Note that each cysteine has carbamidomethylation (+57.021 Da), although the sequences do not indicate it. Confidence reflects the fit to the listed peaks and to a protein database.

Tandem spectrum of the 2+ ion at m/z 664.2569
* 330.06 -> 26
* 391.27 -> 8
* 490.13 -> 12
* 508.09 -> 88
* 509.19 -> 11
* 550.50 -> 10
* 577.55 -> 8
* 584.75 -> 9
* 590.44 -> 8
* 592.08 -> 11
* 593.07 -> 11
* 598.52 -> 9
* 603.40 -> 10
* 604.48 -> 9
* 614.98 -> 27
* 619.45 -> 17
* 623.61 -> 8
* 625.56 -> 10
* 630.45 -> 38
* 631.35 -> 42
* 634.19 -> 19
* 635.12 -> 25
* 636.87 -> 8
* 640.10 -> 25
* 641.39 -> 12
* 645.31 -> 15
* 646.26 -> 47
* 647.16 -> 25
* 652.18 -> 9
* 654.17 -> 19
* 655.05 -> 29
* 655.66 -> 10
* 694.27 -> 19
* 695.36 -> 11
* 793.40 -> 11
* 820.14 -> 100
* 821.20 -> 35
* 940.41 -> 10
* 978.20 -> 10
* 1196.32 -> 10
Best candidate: Y[Phospho]FENWSASMI (strong)
Elemental formula: C58H79N12O20PS; Mass error: +0.0 ppm; Backbone bonds with an ion: 5 of 9; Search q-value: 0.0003; Observed mass: 1326.499 Da
Interpreted peaks: {"391.27": "b2", "490.13": "y5-H2O", "508.09": "y5", "509.19": "y5 isotope", "634.19": "b4", "655.05": "p-H2O^2", "694.27": "y6", "820.14": "b5", "821.20": "b5 isotope", "978.20": "b7", "1196.32": "b9"}

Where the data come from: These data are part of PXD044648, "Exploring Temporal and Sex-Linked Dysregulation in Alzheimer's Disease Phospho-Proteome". The biological source of the sample is Mus musculus. Global hippocampal phosphoproteome profiling of the 5XFAD familial Alzheimer's disease mouse model versus wild-type mice across three ages (three, six and nine months) with equal numbers of males and females. These runs belong to the nine-month time point. Experimental condition: material: hippocampus; time: 9 months of age; extract: TiO2-enriched phosphopeptides. Cleavage enzyme: trypsin. The mass spectrometer used was LTQ Orbitrap Elite, with CID as the fragmentation method. Expect fragment mass errors of up to 0.5 m/z.